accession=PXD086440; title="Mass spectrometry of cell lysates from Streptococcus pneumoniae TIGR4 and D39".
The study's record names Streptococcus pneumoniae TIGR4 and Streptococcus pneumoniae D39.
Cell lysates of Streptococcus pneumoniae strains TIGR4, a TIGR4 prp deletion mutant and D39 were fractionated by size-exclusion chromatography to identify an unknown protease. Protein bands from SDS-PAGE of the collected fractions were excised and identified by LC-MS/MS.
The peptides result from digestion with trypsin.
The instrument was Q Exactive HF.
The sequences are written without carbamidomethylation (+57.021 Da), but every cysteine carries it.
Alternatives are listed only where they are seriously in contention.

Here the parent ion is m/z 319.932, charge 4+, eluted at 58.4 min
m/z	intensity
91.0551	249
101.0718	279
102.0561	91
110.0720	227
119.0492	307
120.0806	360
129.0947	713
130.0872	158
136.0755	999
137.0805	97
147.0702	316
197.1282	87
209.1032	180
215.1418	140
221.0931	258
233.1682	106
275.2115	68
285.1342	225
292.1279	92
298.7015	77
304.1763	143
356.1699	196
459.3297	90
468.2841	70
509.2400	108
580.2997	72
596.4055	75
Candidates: {"YGAEIFHALKK": "99%"}
Modified residues: none | Calculated monoisotopic mass: 1275.6976 Da | Bond coverage: 5 of 10 | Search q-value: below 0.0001 | From protein: Enolase (eno, Q04KG2) | Protein positions: 181-191 | Protein's organism: Streptococcus pneumoniae
Ion assignments: 102.0561 -> Imm-E, 110.0720 -> Imm-H, 120.0806 -> Imm-F, 130.0872 -> y1-17, 136.0755 -> Imm-Y, 137.0805 -> Imm-Y 13C, 209.1032 -> internal HA, 221.0931 -> b2, 275.2115 -> y2, 285.1342 -> internal FH, 292.1279 -> b3, 298.7015 -> y5^2+, 459.3297 -> y4